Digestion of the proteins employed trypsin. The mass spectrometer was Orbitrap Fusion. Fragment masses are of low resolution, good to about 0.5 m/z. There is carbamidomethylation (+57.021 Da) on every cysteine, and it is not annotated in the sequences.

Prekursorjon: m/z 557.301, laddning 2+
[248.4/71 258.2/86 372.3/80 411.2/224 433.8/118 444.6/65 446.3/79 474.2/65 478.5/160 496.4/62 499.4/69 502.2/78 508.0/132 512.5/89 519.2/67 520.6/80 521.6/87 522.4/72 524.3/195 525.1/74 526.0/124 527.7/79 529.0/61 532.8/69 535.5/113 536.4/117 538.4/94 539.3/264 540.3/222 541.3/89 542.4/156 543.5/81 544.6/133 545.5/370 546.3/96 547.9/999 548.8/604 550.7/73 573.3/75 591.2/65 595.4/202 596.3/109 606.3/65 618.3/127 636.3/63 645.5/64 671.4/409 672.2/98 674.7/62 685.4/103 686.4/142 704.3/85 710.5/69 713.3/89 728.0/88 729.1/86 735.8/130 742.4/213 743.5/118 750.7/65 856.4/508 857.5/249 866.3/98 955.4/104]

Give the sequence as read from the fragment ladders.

Given a precursor m/z of 557.301 and a charge of 2+, the neutral mass equals 1112.587 Da.

For the y series, read from the C-terminus and start from water plus a proton (19.018):
y? 411.2: +392.2 = an unread stretch
y? 524.3: +113.1 = L/I
y? 595.4: +71.1 = A
y? 742.4: +147.0 = F
y? 856.4: +114.0 = N
y? 955.4: +99.0 = V
MH+ exceeds the last y ion by 158.2, corresponding to a mass that would fit A + S, or G + T

b series, read from the N-terminus, starting from a proton (1.007):
b? 258.2: +257.2 = a mass that would fit A + W, or C(+57.02) + P, or E + K/Q, or R + T
b? 372.3: +114.1 = N
b? 519.2: +146.9 = F
b? 866.3: +347.1 = an unread stretch
Taking water and the last b ion from MH+ leaves 229.3 = a mass that would fit D + N, or K/Q + T

Joining the ladders at b 866.3 and y 411.2: 162.9 = Y

Together the steps give {158.2}VNFALY{229.3}, with each open stretch written as its mass. L is written for L/I.

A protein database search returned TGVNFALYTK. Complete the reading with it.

TG weighs 158.069, for the gap of 158.2.
TK weighs 229.143, for the gap of 229.3.
Total: 1112.587 Da calculated, 1112.587 Da from the precursor.

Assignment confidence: confident
Identified fragments: {"258.2": "b3+", "372.3": "b4+", "411.2": "y3+", "478.5": "y8++", "502.2": "b5-NH3+", "519.2": "b5+", "524.3": "y4+", "525.1": "y4+ isotope", "547.9": "precursor-H2O++", "573.3": "b6-NH3+", "595.4": "y5+", "685.4": "b7-H2O+", "686.4": "b7-NH3+", "742.4": "y6+", "743.5": "y6+ isotope", "856.4": "y7+", "857.5": "y7+ isotope", "866.3": "b8+", "955.4": "y8+"}